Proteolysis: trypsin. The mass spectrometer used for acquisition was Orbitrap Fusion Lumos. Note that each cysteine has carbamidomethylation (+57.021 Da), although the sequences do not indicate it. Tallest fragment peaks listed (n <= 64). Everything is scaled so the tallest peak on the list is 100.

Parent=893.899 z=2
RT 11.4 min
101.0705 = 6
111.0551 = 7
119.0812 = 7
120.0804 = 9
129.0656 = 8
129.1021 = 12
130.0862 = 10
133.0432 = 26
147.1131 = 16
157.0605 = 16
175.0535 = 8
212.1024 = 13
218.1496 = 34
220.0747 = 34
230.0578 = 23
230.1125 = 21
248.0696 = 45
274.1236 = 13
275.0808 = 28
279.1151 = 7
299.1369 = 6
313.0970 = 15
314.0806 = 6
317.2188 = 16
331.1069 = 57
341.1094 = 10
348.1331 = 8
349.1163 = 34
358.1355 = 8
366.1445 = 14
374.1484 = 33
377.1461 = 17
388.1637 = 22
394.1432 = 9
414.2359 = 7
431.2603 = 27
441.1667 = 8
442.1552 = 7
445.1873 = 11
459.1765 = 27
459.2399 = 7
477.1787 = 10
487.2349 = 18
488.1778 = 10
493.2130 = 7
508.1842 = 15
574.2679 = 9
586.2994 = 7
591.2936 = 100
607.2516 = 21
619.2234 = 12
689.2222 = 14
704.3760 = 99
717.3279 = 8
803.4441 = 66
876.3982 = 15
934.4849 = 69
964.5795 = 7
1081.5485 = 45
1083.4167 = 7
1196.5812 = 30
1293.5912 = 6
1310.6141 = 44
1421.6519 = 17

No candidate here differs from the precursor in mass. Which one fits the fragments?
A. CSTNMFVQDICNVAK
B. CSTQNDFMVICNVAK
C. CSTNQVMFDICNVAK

Choose B, CSTQNDFMVICNVAK. b and y ions with a match: 9 for A, 15 for B and 10 for C.

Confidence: 99%
Peak assignments:
mz,ion
101.0705,imm(Q)
120.0804,imm(F)
129.1021,y1-H2O
130.0862,y1-NH3
133.0432,a1
147.1131,y1
212.1024,int. TQ-H2O
218.1496,y2
220.0747,a2
230.0578,b2-H2O
230.1125,int. TQ
248.0696,b2
274.1236,int. IC
275.0808,int. CN
279.1151,int. FM
317.2188,y3
331.1069,b3-H2O
349.1163,b3
358.1355,int. QND
374.1484,int. CNV
377.1461,int. NDF
388.1637,int. ICN
394.1432,int. DFM
414.2359,y4-NH3
431.2603,y4
445.1873,int. CNVA
477.1787,b4
487.2349,int. VICN
493.2130,int. DFMV
508.1842,int. NDFM
574.2679,y5-NH3
591.2936,y5
689.2222,b6-NH3
704.3760,y6
803.4441,y7
934.4849,y8
1081.5485,y9
1083.4167,b9
1196.5812,y10
1293.5912,y11-NH3
1310.6141,y11
1421.6519,y12-NH3